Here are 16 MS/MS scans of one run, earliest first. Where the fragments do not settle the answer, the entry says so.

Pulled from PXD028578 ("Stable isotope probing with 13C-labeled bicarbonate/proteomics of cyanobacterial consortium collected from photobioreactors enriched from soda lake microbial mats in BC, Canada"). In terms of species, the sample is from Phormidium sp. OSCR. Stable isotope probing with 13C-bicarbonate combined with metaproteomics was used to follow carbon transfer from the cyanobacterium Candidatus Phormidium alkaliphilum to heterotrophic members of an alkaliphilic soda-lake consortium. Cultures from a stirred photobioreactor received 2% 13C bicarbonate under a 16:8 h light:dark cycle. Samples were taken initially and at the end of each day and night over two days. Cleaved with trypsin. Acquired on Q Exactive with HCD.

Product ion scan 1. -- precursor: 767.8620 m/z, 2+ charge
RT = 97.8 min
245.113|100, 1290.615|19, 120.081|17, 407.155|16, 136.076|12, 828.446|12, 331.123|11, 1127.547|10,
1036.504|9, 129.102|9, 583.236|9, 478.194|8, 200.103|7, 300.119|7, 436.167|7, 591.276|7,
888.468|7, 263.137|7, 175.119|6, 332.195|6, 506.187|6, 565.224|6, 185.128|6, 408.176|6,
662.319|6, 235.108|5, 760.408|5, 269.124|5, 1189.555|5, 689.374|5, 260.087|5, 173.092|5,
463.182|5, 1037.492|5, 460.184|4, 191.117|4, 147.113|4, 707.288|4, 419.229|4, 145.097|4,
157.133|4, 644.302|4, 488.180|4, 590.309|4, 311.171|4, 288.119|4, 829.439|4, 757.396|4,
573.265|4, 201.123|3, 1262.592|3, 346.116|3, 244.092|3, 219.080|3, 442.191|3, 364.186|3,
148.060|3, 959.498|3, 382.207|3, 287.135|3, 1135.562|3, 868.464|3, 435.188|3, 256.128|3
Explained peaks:
245.11 → y2
1290.62 → b12
136.08 → Imm-Y
828.45 → b8
1127.55 → b11
300.12 → PSD internal
408.18 → y3
463.18 → PSDY internal
707.29 → y6
757.40 → b7
346.12 → C[Carbamidomethyl]GQ internal
148.06 → y1
256.13 → APS internal
Putative peptide: KIGIC[Carbamidomethyl]GQAPSDYPE
Confidence: more likely than not
Close rivals: none

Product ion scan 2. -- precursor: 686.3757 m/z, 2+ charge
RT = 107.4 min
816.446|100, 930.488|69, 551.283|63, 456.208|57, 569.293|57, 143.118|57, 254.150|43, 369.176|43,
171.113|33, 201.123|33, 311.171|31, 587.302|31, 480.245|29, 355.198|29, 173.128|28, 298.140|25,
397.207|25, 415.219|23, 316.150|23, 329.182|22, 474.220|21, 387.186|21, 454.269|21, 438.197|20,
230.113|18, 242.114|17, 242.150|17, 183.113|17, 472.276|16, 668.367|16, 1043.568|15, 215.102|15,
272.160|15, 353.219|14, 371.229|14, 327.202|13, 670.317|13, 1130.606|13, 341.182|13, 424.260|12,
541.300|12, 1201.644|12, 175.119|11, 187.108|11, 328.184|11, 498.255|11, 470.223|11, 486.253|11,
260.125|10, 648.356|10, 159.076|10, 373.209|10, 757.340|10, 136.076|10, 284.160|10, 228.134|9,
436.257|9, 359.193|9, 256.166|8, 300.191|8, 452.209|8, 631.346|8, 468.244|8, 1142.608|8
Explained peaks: none made
Putative peptide: unknown

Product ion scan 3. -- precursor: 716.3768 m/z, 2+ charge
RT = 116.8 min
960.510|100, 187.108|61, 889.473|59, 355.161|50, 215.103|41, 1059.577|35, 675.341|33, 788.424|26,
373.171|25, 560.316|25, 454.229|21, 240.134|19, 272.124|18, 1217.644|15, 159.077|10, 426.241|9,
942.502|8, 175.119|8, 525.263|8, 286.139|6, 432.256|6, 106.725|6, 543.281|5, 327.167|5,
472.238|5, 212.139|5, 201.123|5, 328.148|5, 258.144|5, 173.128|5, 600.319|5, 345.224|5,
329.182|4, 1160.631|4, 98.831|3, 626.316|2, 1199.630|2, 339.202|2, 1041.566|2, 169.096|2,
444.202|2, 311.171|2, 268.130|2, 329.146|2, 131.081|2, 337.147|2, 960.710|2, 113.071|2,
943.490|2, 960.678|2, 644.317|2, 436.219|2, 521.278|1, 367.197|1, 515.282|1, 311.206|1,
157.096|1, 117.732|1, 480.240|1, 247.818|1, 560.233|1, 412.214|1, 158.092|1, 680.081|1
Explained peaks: none made
Putative peptide: unknown

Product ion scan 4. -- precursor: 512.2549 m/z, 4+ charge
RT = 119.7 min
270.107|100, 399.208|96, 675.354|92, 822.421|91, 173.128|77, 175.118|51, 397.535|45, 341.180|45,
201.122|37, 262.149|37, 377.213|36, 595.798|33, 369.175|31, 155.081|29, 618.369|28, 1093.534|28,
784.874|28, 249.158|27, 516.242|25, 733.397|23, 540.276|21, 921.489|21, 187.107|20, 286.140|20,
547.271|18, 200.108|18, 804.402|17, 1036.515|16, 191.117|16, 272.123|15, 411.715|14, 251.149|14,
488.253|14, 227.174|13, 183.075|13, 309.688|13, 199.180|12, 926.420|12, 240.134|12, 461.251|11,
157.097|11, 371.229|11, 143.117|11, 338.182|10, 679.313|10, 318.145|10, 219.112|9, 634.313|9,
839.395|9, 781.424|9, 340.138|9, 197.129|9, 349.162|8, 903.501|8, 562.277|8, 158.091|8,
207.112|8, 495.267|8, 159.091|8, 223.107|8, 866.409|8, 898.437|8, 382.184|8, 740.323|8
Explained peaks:
173.13 → a2
175.12 → y1
201.12 → b2
377.21 → y3
784.87 → y14^2
540.28 → y4
158.09 → y1-NH3
866.41 → y15^2
Putative peptide: SLLYSDITRPGGNMYTTR picked at isotope +1
Confidence: more likely than not
Close rivals: SLLYSDITRPGGN[Deamidated]MYTTR (less likely)
Deamidation and a 13C precursor both add about 1 Da.

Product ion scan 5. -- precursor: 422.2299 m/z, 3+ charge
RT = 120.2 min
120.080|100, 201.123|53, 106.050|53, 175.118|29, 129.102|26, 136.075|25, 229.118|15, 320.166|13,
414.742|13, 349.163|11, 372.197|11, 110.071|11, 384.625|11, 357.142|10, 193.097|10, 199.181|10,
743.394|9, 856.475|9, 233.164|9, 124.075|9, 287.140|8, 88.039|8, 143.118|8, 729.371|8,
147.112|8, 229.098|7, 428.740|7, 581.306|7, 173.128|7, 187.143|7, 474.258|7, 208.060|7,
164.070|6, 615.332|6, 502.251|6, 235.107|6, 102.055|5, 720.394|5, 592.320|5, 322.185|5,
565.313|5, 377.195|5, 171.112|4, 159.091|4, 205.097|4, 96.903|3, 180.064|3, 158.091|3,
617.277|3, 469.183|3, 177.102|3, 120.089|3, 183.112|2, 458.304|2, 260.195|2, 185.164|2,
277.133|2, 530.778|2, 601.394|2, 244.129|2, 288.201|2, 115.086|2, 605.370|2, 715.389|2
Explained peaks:
120.08 → Imm-F
106.05 → y1
372.20 → b7^2
110.07 → Imm-H
743.39 → b7
856.48 → b8
88.04 → y1-H2O
428.74 → b8^2
474.26 → a4
615.33 → b5
502.25 → b4
322.19 → HLA internal
530.78 → b10^2
244.13 → y3-H2O
Putative peptide: LNHHLAGLFGVS
Confidence: almost certain
Close rivals: none
Formula: C58H89N17O15 | Monoisotopic mass: 1263.6724 Da | Peptide ends: one end was not made by the enzyme

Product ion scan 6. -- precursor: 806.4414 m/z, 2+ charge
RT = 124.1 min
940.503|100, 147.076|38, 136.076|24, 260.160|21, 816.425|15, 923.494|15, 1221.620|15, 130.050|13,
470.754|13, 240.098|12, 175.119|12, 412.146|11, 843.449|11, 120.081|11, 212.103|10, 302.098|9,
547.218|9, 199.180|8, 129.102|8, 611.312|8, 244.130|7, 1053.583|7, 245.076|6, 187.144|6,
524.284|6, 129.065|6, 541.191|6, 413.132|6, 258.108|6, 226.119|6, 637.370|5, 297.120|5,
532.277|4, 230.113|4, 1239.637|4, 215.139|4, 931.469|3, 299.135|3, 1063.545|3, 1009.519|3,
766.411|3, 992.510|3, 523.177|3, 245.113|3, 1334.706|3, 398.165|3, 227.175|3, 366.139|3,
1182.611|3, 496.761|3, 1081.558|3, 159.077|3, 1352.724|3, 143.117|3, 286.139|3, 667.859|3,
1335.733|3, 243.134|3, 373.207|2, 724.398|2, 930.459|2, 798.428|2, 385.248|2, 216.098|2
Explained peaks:
147.08 → y1
260.16 → y2
923.49 → b9
1221.62 → b13-H2O
130.05 → y1-NH3
212.10 → ASA-H2O internal
611.31 → b13-H2O^2
187.14 → a2
524.28 → b5
129.07 → y1-H2O
637.37 → b6
532.28 → b11-H2O^2
230.11 → ASA internal
1239.64 → b13
215.14 → b2
1063.55 → b11-H2O
992.51 → b10-H2O
1334.71 → b14-H2O
496.76 → b10-H2O^2
1081.56 → b11
1352.72 → b14
667.86 → b14-H2O^2
243.13 → y2-NH3
724.40 → b7
216.10 → SAG internal
Putative peptide: TITHALSQASAGTLIQ
Confidence: almost certain
Close rivals: none
Formula: C69H118N20O24 | Monoisotopic mass: 1610.8628 Da | Peptide ends: one end was not made by the enzyme

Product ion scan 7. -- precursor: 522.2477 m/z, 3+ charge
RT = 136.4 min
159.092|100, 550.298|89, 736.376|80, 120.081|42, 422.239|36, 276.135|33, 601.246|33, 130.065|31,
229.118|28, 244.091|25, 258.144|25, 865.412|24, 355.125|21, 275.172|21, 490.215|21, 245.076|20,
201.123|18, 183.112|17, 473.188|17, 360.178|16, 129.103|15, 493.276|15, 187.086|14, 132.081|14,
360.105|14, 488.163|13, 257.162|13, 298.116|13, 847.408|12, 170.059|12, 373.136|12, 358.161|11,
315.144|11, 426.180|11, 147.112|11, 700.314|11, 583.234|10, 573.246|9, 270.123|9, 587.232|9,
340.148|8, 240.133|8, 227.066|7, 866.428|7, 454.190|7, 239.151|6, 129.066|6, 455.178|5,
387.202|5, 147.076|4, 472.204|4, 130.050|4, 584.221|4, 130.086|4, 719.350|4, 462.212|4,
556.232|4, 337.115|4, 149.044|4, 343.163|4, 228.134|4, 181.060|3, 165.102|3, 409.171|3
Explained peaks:
159.09 → Imm-W
550.30 → y5
736.38 → y6
120.08 → Imm-F
422.24 → y3
276.14 → FQ internal
601.25 → b5
229.12 → b2
244.09 → DQ internal
258.14 → y2-NH3
865.41 → y7
355.13 → EDQ-H2O internal
275.17 → y2
245.08 → DE internal
201.12 → a2
473.19 → b4
360.18 → y6-NH3^2
129.10 → y1-H2O
493.28 → y4
360.11 → DED internal
488.16 → DEDQ internal
257.16 → y2-H2O
847.41 → y7-H2O
373.14 → EDQ internal
358.16 → b3
315.14 → WGA internal
147.11 → y1
700.31 → b6
583.23 → b5-H2O
340.15 → b3-H2O
227.07 → DE-H2O internal
129.07 → GA internal
455.18 → b4-H2O
472.20 → EDQV internal
584.22 → b5-NH3
130.09 → y1-NH3
719.35 → y6-NH3
462.21 → WGAF internal
343.16 → DQV internal
228.13 → QV internal
Putative peptide: LDEDQVEWGAFQK
Confidence: almost certain
Close rivals: none
Formula: C70H101N17O24 | Monoisotopic mass: 1563.7205 Da | Peptide ends: one end was not made by the enzyme

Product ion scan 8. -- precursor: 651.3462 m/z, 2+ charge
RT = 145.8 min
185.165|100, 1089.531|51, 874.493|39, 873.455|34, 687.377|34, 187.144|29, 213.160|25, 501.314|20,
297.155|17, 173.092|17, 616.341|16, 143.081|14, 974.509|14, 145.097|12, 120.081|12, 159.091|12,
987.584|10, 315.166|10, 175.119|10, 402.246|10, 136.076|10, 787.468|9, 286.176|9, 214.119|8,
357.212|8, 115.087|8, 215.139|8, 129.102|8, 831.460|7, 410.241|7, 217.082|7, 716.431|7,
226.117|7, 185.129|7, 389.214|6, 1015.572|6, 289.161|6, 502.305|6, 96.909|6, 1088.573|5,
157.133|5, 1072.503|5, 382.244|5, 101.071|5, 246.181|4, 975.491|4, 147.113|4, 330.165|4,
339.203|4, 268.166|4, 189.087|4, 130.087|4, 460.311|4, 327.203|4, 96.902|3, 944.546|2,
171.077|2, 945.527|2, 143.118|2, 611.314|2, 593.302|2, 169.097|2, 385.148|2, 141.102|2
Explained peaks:
185.17 → a2
1089.53 → y9
873.46 → y7
687.38 → y6
213.16 → b2
501.31 → y4
616.34 → y5
974.51 → y8
159.09 → Imm-W
175.12 → y1
402.25 → y3
217.08 → N[Deamidated]T internal
289.16 → y2
1072.50 → y9-NH3
330.17 → IN[Deamidated]T internal
189.09 → N[Deamidated]T-CO internal
327.20 → VIN internal
593.30 → y10-NH3^2
Putative peptide: VIN[Deamidated]TWADVINR
Confidence: highly likely
Close rivals: none
Formula: C58H92N16O18 | Monoisotopic mass: 1300.6776 Da | Source protein: Photosystem II protein D1 (psbA, K9VF48) | Protein positions: 313-323

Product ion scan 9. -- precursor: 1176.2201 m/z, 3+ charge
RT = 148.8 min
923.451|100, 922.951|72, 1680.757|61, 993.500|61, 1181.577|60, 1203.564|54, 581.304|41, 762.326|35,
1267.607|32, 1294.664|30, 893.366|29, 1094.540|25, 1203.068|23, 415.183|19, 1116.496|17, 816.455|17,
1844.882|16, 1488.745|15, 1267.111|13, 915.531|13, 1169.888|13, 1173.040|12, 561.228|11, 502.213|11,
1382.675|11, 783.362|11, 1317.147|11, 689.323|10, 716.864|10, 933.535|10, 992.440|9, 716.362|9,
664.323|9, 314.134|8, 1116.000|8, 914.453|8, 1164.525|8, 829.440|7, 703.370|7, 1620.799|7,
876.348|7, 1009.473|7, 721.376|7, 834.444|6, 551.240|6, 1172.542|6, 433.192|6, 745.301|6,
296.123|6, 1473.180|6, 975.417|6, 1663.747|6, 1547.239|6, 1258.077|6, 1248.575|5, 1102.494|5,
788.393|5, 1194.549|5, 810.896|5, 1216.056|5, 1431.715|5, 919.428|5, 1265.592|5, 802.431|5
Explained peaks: none made
Putative peptide: no reliable match

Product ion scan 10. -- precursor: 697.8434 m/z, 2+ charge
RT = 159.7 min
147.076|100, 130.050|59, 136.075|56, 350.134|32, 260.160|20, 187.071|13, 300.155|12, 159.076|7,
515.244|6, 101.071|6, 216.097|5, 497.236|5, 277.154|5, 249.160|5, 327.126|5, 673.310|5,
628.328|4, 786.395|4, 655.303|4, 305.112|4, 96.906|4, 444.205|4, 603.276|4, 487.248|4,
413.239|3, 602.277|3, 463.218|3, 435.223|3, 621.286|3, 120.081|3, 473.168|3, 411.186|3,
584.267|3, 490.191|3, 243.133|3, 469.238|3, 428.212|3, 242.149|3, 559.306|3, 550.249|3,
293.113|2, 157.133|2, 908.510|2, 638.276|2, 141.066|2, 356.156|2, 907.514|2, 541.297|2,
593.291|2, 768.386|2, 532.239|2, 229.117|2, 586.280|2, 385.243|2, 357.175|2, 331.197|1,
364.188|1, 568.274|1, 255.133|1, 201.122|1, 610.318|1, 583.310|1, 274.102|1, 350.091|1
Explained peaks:
147.08 → y1
130.05 → y1-NH3
136.08 → Imm-Y
350.13 → b3
260.16 → y2
187.07 → b2
300.16 → LDA internal
159.08 → a2
101.07 → Imm-Q
216.10 → SQ internal
277.15 → YL internal
249.16 → YL-CO internal
444.21 → SQLD internal
603.28 → b6-H2O
413.24 → LDAL internal
463.22 → b4
435.22 → a4
621.29 → b6
243.13 → y2-NH3
428.21 → y4-H2O
242.15 → y2-H2O
559.31 → y5
550.25 → b5
293.11 → EY internal
541.30 → y5-H2O
593.29 → a6
532.24 → b5-H2O
229.12 → LD internal
357.18 → QLD internal
331.20 → y3
364.19 → YLS internal
201.12 → LS internal
Putative peptide: GEYLSASQLDALQ
Confidence: almost certain
Close rivals: none
Formula: C60H95N15O23 | Monoisotopic mass: 1393.6725 Da | Peptide ends: one end was not made by the enzyme

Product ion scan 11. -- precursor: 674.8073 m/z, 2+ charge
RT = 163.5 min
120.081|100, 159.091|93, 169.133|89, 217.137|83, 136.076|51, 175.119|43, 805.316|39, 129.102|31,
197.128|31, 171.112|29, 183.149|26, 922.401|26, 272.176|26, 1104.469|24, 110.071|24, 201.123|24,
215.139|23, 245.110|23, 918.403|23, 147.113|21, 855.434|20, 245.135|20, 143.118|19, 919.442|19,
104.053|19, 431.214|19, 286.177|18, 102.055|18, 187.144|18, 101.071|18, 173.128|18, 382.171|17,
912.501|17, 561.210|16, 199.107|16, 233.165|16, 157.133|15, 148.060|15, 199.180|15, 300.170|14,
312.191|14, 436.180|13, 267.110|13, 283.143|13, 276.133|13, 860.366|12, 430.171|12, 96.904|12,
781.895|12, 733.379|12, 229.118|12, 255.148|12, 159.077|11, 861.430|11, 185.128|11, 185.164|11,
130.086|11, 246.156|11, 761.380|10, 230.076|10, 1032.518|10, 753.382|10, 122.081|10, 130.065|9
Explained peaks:
159.09 → Imm-W
217.14 → a2
136.08 → Imm-Y
805.32 → y6
1104.47 → y8
110.07 → Imm-H
245.11 → y2
918.40 → y7
245.14 → b2
104.05 → Imm-M
431.21 → b3
102.06 → Imm-E
382.17 → y3
561.21 → MYEH internal
148.06 → y1
430.17 → YEH internal
Putative peptide: IMWLMYEHPE
Confidence: almost certain
Close rivals: none
Formula: C63H89N13O16S2 | Monoisotopic mass: 1347.5992 Da | Peptide ends: one end was not made by the enzyme

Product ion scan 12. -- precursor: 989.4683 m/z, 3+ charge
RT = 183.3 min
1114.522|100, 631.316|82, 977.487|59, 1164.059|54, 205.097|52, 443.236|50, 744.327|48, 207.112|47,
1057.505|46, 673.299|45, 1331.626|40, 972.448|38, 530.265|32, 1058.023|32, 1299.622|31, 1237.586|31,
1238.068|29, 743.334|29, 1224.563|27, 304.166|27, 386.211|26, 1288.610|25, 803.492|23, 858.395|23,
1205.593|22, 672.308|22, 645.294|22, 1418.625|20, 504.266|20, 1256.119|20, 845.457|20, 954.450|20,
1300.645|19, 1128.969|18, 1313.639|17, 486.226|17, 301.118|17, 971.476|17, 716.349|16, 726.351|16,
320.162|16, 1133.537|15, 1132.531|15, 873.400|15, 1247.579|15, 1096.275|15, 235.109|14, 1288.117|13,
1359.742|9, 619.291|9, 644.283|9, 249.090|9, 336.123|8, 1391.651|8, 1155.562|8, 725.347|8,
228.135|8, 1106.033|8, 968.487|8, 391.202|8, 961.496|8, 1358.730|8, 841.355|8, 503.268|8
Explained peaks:
1114.52 → y18^2
977.49 → y16^2
1164.06 → y19^2
205.10 → b2
1057.51 → y17^2
1331.63 → y22^2
1299.62 → y22-CH4SO^2
1237.59 → y20^2
304.17 → b3
1288.61 → y21^2 isotope
803.49 → y6
1288.12 → y21^2
336.12 → STM[Oxidation] internal
1155.56 → y19-NH3^2
1106.03 → y18-NH3^2
968.49 → y16-H2O^2
391.20 → b4
Putative peptide: GFVSTM[Oxidation]VNC[Carbamidomethyl]PEYIEAFGEDIVPYRR picked at isotope +1
Confidence: highly likely
Close rivals: none
Formula: C132H197N33O41S2 | Monoisotopic mass: 2964.3786 Da

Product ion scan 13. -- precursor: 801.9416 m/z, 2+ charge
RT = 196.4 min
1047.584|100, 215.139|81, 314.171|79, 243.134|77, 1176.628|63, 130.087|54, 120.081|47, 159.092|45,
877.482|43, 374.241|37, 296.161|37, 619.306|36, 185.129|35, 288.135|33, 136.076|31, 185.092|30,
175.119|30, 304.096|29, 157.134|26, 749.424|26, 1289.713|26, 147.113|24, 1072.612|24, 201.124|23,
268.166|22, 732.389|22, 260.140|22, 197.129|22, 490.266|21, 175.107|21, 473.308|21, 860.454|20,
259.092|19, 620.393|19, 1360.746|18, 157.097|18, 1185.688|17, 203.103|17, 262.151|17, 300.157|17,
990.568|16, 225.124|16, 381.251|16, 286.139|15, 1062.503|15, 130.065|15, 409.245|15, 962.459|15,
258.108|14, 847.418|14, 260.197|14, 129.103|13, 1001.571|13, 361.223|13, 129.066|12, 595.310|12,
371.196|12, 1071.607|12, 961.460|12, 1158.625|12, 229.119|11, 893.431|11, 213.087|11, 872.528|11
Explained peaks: none made
Putative peptide: no reliable match

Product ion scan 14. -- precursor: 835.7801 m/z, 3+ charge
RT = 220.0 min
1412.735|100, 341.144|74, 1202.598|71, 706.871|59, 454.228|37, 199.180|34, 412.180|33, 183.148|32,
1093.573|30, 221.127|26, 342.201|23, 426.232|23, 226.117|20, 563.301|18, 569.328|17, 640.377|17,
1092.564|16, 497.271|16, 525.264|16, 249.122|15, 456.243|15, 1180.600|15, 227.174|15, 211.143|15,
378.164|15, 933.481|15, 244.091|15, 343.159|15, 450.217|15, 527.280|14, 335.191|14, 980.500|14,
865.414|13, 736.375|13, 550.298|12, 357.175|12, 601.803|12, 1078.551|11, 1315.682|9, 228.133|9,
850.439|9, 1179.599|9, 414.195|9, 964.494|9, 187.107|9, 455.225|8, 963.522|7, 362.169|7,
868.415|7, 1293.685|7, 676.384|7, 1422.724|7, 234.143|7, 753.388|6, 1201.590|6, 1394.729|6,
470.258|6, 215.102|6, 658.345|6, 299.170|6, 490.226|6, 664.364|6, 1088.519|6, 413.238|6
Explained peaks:
1412.74 → y12
341.14 → PQD internal
1202.60 → y10
706.87 → y12^2
454.23 → PQDI internal
199.18 → a2
412.18 → APQD internal
183.15 → IP-CO internal
342.20 → b3
226.12 → PQ internal
563.30 → y5
569.33 → b6
227.17 → b2
211.14 → IP internal
933.48 → y16^2
244.09 → QD internal
343.16 → DAGV internal
450.22 → y4
335.19 → y3
980.50 → b10
357.18 → QDI internal
601.80 → y10^2
1315.68 → y11
228.13 → AGV internal
676.38 → y6
234.14 → y2
753.39 → PH[Oxidation]EFIL internal
1394.73 → y12-H2O
470.26 → b5
658.35 → y11^2
299.17 → AGVA internal
664.36 → PQDIPL internal
1088.52 → y9-NH3
413.24 → b4
Putative peptide: LLDAGVAPQDIPLPH[Oxidation]EFILDTSK
Confidence: more likely than not
Close rivals: none

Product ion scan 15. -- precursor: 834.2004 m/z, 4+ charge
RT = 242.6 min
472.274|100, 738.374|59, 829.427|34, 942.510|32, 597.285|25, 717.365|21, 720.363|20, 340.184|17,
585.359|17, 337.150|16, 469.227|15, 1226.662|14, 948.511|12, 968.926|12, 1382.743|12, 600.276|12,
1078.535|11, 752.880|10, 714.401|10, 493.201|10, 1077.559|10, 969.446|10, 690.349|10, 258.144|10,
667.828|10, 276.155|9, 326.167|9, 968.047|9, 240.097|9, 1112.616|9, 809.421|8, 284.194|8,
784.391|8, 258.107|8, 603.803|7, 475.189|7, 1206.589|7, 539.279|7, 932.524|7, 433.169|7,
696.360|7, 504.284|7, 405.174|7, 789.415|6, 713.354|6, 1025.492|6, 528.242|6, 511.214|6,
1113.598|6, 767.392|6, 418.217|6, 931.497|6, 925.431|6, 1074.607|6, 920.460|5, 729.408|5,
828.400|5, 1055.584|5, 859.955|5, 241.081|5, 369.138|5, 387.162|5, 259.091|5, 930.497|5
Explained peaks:
472.27 → y4
738.37 → b7
829.43 → y7
942.51 → y8
597.29 → PLEEQ internal
720.36 → b7-H2O
340.18 → PLE internal
585.36 → y5
337.15 → b3-NH3
469.23 → PLEE internal
1226.66 → y11
948.51 → b9
1382.74 → y13
714.40 → y6
1077.56 → b10
258.14 → y2-H2O
276.16 → y2
326.17 → PVE internal
240.10 → EQ-H2O internal
1112.62 → y10
284.19 → VAI internal
258.11 → EQ internal
1206.59 → b11
528.24 → b5
511.21 → b5-NH3
931.50 → b9-H2O isotope
1055.58 → y9
241.08 → EE-H2O internal
259.09 → EE internal
930.50 → b9-H2O
Putative peptide: QPQSSPLPLEEQVAIVYAGVNGLLDEIPVEK picked at isotope +1
Confidence: almost certain
Close rivals: none
Formula: C150H242N36O49 | Monoisotopic mass: 3331.7551 Da

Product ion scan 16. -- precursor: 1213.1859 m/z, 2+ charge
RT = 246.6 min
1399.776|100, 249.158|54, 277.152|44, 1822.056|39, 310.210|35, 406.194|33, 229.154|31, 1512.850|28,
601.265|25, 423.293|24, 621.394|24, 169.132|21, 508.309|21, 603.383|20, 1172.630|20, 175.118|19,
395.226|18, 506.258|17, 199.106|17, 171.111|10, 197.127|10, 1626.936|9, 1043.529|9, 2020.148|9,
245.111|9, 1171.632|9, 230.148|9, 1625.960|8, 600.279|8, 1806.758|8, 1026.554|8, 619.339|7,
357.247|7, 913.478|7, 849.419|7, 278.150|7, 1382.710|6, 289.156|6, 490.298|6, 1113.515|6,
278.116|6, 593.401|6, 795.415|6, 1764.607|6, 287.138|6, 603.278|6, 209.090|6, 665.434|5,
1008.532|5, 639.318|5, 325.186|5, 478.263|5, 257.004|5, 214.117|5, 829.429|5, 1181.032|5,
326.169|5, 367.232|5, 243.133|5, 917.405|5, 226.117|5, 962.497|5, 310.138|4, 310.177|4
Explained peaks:
1399.78 → y12
249.16 → a2
277.15 → b2
1822.06 → y16
310.21 → PVL internal
406.19 → b3
229.15 → y2
1512.85 → y13
423.29 → PVLL internal
621.39 → PTPVLL internal
169.13 → PV-CO internal
508.31 → PTPVL internal
1172.63 → y10-NH3
395.23 → PTPV internal
199.11 → PT internal
171.11 → PT-CO internal
197.13 → PV internal
2020.15 → y18
1171.63 → y10-H2O
230.15 → TK internal
1625.96 → y14
357.25 → y3
913.48 → b8
849.42 → y7
325.19 → PIN internal
243.13 → IE internal
962.50 → y8
Putative peptide: YIEPTPVLLPINILEDFTKPL
Confidence: highly likely
Close rivals: none
Formula: C117H185N23O32 | Monoisotopic mass: 2424.3556 Da | Peptide ends: one end was not made by the enzyme